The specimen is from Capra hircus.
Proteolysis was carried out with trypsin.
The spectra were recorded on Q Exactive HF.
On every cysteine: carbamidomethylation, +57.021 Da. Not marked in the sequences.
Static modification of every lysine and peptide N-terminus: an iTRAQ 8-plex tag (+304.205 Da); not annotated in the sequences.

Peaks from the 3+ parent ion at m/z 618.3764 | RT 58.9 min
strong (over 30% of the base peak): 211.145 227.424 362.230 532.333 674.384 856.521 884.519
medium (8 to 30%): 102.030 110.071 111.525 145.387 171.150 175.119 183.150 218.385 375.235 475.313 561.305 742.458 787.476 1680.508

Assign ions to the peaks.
{"y1": 175.119, "y3": 375.235, "y5": 561.305, "y6": 674.384, "y7": 787.476, "y8": 884.519, "b1": 362.230, "b2": 475.313, "b3": 532.333, "b6": 856.521, "internal PL-CO": 183.150, "internal PL": 211.145}

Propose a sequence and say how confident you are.
GLGPLNIPLLADVTR [very high]

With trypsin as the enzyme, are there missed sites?
No missed cleavages.